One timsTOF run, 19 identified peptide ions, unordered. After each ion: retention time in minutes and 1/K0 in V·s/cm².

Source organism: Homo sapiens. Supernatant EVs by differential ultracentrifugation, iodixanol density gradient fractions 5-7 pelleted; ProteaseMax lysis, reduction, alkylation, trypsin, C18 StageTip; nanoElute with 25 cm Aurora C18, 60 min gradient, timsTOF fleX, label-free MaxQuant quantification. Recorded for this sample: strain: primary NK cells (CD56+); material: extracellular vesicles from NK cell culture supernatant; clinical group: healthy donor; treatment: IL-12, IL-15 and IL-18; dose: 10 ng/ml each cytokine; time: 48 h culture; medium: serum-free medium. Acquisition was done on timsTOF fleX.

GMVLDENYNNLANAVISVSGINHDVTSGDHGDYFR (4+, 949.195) RT 49.6 min; 1/K0 = 1.086
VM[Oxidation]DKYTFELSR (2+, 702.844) RT 18.0 min; 1/K0 = 1.010
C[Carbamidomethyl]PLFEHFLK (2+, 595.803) RT 28.1 min; 1/K0 = 0.941
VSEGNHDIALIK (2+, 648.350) RT 14.5 min; 1/K0 = 0.972
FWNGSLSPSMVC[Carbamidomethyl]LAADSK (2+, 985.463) RT 40.3 min; 1/K0 = 1.176
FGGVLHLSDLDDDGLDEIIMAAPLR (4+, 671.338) RT 57.5 min; 1/K0 = 0.934
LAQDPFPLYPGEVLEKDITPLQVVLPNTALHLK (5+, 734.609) RT 57.4 min; 1/K0 = 1.050
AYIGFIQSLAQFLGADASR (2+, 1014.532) RT 62.7 min; 1/K0 = 1.201
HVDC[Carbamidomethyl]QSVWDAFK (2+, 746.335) RT 27.0 min; 1/K0 = 1.024
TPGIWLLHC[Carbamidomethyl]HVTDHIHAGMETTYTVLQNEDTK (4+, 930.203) RT 36.0 min; 1/K0 = 1.131
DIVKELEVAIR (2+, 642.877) RT 37.3 min; 1/K0 = 0.953
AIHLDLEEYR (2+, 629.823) RT 23.6 min; 1/K0 = 0.990
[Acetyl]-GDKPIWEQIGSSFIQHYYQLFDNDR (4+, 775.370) RT 62.4 min; 1/K0 = 0.978
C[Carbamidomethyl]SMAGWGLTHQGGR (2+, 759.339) RT 16.0 min; 1/K0 = 1.046
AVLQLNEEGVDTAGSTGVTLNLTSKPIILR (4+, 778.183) RT 44.2 min; 1/K0 = 1.041
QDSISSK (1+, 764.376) RT 11.3 min; 1/K0 = 1.100
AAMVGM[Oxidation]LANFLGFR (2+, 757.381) RT 51.8 min; 1/K0 = 1.042
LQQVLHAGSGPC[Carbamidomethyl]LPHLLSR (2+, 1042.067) RT 27.1 min; 1/K0 = 1.259
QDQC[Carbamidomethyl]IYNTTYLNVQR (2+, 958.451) RT 26.5 min; 1/K0 = 1.156